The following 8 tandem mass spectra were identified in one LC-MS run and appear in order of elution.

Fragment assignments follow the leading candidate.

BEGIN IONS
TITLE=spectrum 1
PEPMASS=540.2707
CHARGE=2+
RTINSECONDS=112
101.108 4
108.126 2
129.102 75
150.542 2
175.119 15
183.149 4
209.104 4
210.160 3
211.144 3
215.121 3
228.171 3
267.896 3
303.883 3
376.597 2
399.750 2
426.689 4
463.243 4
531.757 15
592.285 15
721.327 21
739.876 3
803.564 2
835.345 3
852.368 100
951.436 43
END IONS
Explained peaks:
- a1, 101.108
- y1, 175.119
- b2-H2O, 210.160
- b2-NH3, 211.144
- b2, 228.171
- y6^2, 426.689
- y3, 463.243
- parent-NH3^2, 531.757
- y4, 592.285
- y5, 721.327
- y6-NH3, 835.345
- y6, 852.368
- y7, 951.436
Peptide call: KVMEEC(cam)KR
Estimated probability: 99%
Calculated mass: 1078.5263 Da
Source protein: Vesicle-associated membrane protein-associated protein B/C (VAPB, O95292)
Organism: Homo sapiens
Residues the ladder does not order: C6-K7

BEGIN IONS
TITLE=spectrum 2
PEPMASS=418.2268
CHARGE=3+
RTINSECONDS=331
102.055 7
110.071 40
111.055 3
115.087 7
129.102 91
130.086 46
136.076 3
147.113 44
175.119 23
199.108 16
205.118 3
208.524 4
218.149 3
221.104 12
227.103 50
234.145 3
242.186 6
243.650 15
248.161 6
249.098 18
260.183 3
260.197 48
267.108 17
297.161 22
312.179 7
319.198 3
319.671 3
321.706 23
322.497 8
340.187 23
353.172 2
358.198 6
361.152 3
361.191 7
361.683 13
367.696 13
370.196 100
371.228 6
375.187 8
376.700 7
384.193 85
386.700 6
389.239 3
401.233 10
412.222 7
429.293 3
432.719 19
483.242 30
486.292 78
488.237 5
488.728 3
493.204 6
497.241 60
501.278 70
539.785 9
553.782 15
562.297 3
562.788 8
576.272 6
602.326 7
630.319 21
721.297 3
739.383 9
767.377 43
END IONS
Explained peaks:
- imm(E), 102.055
- imm(H), 110.071
- y1-H2O, 129.102
- y1-NH3, 130.086
- y1, 147.113
- internal PE-CO, 199.108
- internal PE, 227.103
- y2-H2O, 242.186
- y4^2, 243.650
- internal EH-H2O, 249.098
- y2, 260.197
- internal EH, 267.108
- y5^2, 312.179
- internal PEL, 340.187
- y6-H2O^2, 367.696
- y3-H2O, 371.228
- b6-H2O^2, 375.187
- y6^2, 376.700
- b6^2, 384.193
- y3, 389.239
- parent-H2O^3, 412.222
- b7^2, 432.719
- y4, 486.292
- b8-H2O^2, 488.237
- b8-NH3^2, 488.728
- internal EHPE, 493.204
- b8^2, 497.241
- b4, 501.278
- y9-H2O^2, 539.785
- b9^2, 553.782
- a5, 602.326
- b5, 630.319
- a6, 739.383
- b6, 767.377
Peptide call: RKTDEHPELK
Estimated probability: 98%
Calculated mass: 1251.6571 Da
Source protein: A-kinase anchor protein SPHKAP (SPHKAP, Q2M3C7)
Organism: Homo sapiens
Residues the ladder does not order: R1-D4

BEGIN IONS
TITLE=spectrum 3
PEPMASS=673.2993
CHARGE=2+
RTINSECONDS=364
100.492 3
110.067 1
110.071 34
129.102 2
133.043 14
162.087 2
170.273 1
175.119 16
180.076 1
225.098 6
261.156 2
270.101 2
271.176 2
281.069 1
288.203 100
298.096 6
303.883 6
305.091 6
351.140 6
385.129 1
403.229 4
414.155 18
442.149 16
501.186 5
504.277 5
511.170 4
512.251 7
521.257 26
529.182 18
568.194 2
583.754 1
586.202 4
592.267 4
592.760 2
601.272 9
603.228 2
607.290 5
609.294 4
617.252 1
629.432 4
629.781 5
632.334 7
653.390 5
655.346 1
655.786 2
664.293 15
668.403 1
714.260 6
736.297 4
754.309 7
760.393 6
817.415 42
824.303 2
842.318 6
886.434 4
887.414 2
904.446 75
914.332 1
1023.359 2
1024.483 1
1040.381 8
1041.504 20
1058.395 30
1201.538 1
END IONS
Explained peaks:
- imm(H), 110.071
- imm(C(cam)), 133.043
- y1, 175.119
- internal HS, 225.098
- internal C(cam)H-CO, 270.101
- y2-NH3, 271.176
- y2, 288.203
- internal C(cam)H, 298.096
- b3, 305.091
- internal C(cam)HS, 385.129
- y3, 403.229
- a4, 414.155
- b4, 442.149
- a5, 501.186
- y4, 504.277
- b5-H2O, 511.170
- y9-H2O^2, 512.251
- y9^2, 521.257
- b5, 529.182
- b6-H2O, 568.194
- b6, 586.202
- y10-H2O^2, 592.267
- y10-NH3^2, 592.760
- y10^2, 601.272
- y11^2, 629.781
- y5, 632.334
- parent-H2O^2, 664.293
- b7, 714.260
- y6, 760.393
- y7, 817.415
- b8-H2O, 824.303
- b8, 842.318
- y8-H2O, 886.434
- y8-NH3, 887.414
- y8, 904.446
- y9-NH3, 1024.483
- b10-H2O, 1040.381
- y9, 1041.504
- b10, 1058.395
- y10, 1201.538
Peptide call: SGC(cam)HSGQQTDLR
Estimated probability: 99%
Calculated mass: 1344.5841 Da
Source protein: E3 ubiquitin-protein ligase SH3RF2 (SH3RF2, Q8TEC5)
Organism: Homo sapiens
Residues the ladder does not order: none

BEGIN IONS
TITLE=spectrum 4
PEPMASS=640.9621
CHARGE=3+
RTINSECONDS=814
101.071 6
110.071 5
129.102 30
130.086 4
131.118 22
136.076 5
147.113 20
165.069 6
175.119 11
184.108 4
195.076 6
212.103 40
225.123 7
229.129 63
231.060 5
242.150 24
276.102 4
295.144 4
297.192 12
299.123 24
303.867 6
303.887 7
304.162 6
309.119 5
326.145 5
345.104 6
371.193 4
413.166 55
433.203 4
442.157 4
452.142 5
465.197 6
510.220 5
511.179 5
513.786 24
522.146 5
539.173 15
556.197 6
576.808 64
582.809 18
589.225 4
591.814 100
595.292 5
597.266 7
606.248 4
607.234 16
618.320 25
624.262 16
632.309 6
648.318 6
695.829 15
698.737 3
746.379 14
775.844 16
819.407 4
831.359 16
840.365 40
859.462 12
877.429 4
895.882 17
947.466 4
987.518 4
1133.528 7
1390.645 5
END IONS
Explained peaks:
- imm(Q), 101.071
- y1, 175.119
- b2-NH3, 225.123
- b2, 242.150
- y2, 304.162
- b3, 371.193
- y3, 433.203
- y10^2, 595.292
- y5, 618.320
- y12^2, 695.829
- y6, 746.379
- y13^2, 775.844
- y14-H2O^2, 831.359
- y14^2, 840.365
- y7, 859.462
- y15-NH3^2, 895.882
- y8, 987.518
- y12, 1390.645
Peptide call: LQEC(cam)SNSDQLQGKEER
Estimated probability: 99%
Calculated mass: 1919.8643 Da
Source protein: Protein kintoun (DNAAF2, Q9NVR5)
Organism: Homo sapiens
Residues the ladder does not order: L1-Q2, S5-N6, S7-D8, G12-K13

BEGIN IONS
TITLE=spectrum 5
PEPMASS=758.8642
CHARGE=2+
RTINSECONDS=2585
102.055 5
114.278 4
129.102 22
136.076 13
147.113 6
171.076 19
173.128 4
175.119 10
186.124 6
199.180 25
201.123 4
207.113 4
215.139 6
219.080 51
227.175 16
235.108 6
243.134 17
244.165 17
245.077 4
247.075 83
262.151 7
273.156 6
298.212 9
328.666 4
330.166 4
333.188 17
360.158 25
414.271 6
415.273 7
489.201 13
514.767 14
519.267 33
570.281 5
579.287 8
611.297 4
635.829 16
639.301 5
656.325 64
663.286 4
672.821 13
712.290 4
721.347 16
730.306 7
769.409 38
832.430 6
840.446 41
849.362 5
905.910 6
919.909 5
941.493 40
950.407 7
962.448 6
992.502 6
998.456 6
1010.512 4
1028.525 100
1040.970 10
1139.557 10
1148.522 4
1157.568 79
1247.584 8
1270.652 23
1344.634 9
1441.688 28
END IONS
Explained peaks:
- imm(E), 102.055
- y1, 175.119
- internal LE-CO, 215.139
- a2, 219.080
- internal LE, 243.134
- b2, 247.075
- y2, 262.151
- internal LES, 330.166
- y3, 333.188
- b3, 360.158
- b4, 489.201
- y9^2, 514.767
- y4, 519.267
- y10-H2O^2, 570.281
- y10^2, 579.287
- y11^2, 635.829
- y5-NH3, 639.301
- y5, 656.325
- b7-H2O, 730.306
- y6, 769.409
- y7, 840.446
- y8, 941.493
- b9, 998.456
- y9-H2O, 1010.512
- y9, 1028.525
- y10-H2O, 1139.557
- y10, 1157.568
- y11, 1270.652
Peptide call: DMLESTAIHWASR
Estimated probability: 99%
Calculated mass: 1515.7140 Da
Source protein: Ankyrin repeat domain-containing protein 1 (ANKRD1, Q15327)
Organism: Homo sapiens
Residues the ladder does not order: D1-M2
Probably co-isolated: IIAYVSGKPPPTVTWNMNER, charge 3, m/z 758.40; its peaks: b2 227.175, b3 298.212, y5 663.286, y6 849.362, y7 950.407, y10 1247.584, y11 1344.634, y12 1441.688

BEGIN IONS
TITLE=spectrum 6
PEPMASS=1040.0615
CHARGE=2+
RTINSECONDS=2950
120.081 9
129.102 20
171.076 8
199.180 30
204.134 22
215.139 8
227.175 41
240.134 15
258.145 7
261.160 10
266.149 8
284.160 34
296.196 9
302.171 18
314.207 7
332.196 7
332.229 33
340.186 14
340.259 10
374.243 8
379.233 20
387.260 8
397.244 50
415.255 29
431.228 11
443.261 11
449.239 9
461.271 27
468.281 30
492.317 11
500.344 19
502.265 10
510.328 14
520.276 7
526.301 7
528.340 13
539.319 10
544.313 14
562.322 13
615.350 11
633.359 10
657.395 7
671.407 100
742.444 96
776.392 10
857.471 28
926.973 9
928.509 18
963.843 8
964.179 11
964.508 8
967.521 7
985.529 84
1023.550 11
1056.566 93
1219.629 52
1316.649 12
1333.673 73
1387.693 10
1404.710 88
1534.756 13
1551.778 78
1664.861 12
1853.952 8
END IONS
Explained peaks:
- imm(F), 120.081
- y1-H2O, 129.102
- a2, 199.180
- y2, 204.134
- internal TL, 215.139
- b2, 227.175
- internal EK-H2O, 240.134
- internal EK, 258.145
- internal LF, 261.160
- internal LST-H2O, 284.160
- b3-H2O, 296.196
- internal LST, 302.171
- b3, 314.207
- internal LFA, 332.196
- y3, 332.229
- internal PIE, 340.186
- a4, 387.260
- b4-H2O, 397.244
- b4, 415.255
- y4-H2O, 443.261
- internal STLF, 449.239
- y4, 461.271
- internal PIEK, 468.281
- a5, 500.344
- b5-H2O, 510.328
- y11-NH3^2, 520.276
- b5, 528.340
- b6-H2O, 657.395
- y6, 671.407
- y7, 742.444
- y15^2, 776.392
- y8, 857.471
- y18^2, 926.973
- y9, 928.509
- y10-H2O, 967.521
- y10, 985.529
- b9, 1023.550
- y11, 1056.566
- y12, 1219.629
- y13-NH3, 1316.649
- y13, 1333.673
- y14-NH3, 1387.693
- y14, 1404.710
- y15-NH3, 1534.756
- y15, 1551.778
- y16, 1664.861
Peptide call: LLSTLFANYAGADAPIEKGK
Estimated probability: 99%
Calculated mass: 2078.1048 Da
Source protein: Myosin-7 (MYH7, P12883)
Organism: Homo sapiens
Residues the ladder does not order: P15-I16, G19-K20

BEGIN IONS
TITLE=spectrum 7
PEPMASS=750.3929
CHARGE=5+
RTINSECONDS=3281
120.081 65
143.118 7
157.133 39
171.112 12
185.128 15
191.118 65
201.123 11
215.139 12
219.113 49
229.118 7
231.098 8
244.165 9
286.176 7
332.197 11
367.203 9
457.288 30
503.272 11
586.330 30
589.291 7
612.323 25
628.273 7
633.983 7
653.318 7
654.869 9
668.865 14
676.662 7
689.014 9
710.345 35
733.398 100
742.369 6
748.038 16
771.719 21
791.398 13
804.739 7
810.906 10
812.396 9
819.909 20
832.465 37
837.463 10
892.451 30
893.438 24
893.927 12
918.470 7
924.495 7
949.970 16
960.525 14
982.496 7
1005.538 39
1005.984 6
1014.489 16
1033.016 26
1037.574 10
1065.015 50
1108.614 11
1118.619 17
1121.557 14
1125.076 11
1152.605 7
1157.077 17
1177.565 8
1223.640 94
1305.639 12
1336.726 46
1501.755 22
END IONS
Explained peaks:
- imm(F), 120.081
- internal VA-CO, 143.118
- internal LA-CO, 157.133
- internal VA, 171.112
- internal LA, 185.128
- a2, 191.118
- internal IS, 201.123
- internal LT, 215.139
- b2, 219.113
- internal DL, 229.118
- internal TE, 231.098
- y2, 244.165
- internal AIT, 286.176
- b3, 332.197
- y6^2, 367.203
- y4, 457.288
- y5, 586.330
- y10^2, 589.291
- b12^2, 612.323
- y12^2, 653.318
- b13^2, 668.865
- y18^3, 676.662
- y19^3, 710.345
- y6, 733.398
- y14-H2O^2, 742.369
- y20^3, 748.038
- y21^3, 771.719
- y22^3, 804.739
- y15-H2O^2, 810.906
- y15^2, 819.909
- y7, 832.465
- b8, 837.463
- b9, 924.495
- y17^2, 949.970
- y8, 960.525
- y18-CH4SO^2, 982.496
- y18-NH3^2, 1005.984
- y18^2, 1014.489
- y19-CH4SO^2, 1033.016
- b10, 1037.574
- y19^2, 1065.015
- b11, 1108.614
- y20^2, 1121.557
- y21-CH4SO^2, 1125.076
- y21^2, 1157.077
- b12, 1223.640
- y12, 1305.639
- b13, 1336.726
- y14, 1501.755
Peptide call: AFLTGPHISLADLVAITELM(ox)HPVGAGC(cam)QVFEGRPK
Estimated probability: 99%
Calculated mass: 3746.9277 Da
Source protein: Glutathione S-transferase theta-1 (GSTT1, P30711)
Organism: Homo sapiens
Residues the ladder does not order: A1-F2, T4-I8, L19-M20, P22-V23, G24-A25, G26-C27, G32-R33, P34-K35

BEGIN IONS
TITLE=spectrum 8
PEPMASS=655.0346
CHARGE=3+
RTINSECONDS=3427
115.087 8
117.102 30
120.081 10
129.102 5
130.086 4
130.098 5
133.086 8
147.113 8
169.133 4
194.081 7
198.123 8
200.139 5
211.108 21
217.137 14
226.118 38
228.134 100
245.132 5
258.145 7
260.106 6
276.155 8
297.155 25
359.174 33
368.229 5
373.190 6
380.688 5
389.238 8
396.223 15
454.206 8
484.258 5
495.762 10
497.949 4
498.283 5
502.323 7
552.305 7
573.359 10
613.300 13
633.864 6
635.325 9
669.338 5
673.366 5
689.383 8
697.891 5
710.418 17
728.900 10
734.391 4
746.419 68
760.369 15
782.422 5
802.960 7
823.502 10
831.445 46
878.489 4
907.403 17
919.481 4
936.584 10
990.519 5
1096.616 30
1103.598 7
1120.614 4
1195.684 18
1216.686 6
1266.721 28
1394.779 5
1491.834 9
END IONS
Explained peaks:
- y1-H2O, 129.102
- y1-NH3, 130.086
- y1, 147.113
- internal PQ-CO, 198.123
- a2, 200.139
- b2-NH3, 211.108
- internal ML-CO, 217.137
- internal PQ, 226.118
- b2, 228.134
- internal ML, 245.132
- y2-H2O, 258.145
- internal QM, 260.106
- y2, 276.155
- internal PQA, 297.155
- b3, 359.174
- internal QML, 373.190
- y3, 389.238
- internal PQAV, 396.223
- y4, 502.323
- y5, 573.359
- y11^2, 633.864
- internal PQAVC(cam)L, 669.338
- y12-NH3^2, 689.383
- y12^2, 697.891
- y6, 710.418
- y13^2, 746.419
- y14^2, 802.960
- y7, 823.502
- y8, 936.584
- y9, 1096.616
- y10, 1195.684
- y11, 1266.721
- y12, 1394.779
- y13, 1491.834
Peptide call: VQMLPQAVC(cam)LLHALLEK
Estimated probability: 99%
Calculated mass: 1962.0795 Da
Source protein: Laforin (EPM2A, O95278)
Organism: Homo sapiens
Residues the ladder does not order: V1-Q2

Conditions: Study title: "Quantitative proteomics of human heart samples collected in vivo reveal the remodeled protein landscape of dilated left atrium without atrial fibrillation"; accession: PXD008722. Source species: Homo sapiens. Proteolytic enzyme: trypsin. The measurements used Q Exactive as the mass spectrometer and HCD for fragmentation.